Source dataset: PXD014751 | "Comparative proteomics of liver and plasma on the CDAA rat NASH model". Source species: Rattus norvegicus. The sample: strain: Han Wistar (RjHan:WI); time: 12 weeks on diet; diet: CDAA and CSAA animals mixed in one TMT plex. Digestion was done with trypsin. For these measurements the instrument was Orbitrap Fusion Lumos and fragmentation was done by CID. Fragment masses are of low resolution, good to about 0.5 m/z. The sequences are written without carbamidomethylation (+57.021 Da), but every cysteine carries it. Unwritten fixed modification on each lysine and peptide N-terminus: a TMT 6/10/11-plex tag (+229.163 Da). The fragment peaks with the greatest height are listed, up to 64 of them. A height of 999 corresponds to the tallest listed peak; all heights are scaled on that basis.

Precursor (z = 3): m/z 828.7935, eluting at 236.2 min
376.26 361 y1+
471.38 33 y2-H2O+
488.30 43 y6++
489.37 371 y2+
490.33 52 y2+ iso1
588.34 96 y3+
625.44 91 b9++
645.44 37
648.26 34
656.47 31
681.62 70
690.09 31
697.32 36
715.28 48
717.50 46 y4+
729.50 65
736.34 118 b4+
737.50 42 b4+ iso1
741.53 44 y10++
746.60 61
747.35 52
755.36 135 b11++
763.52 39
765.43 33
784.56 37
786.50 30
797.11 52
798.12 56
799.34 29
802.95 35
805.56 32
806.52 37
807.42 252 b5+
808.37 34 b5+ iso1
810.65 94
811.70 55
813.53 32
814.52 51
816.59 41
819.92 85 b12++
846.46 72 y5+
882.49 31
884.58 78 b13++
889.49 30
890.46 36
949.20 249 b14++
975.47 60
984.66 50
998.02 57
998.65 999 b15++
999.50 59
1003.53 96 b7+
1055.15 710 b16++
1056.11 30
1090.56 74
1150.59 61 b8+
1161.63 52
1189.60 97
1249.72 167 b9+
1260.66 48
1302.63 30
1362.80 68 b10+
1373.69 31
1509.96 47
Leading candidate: TYEIAPVFVLM[Oxidation]EEEVLK, probability 99%
Modified residues: oxidation on M11
Calculated mass: 2483.3639 Da
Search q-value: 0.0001
Species: Rattus norvegicus
Observed mass: 2483.359 Da
Termini: one end was not made by the enzyme
Stretches of unproven order: T1-I4, P6-V7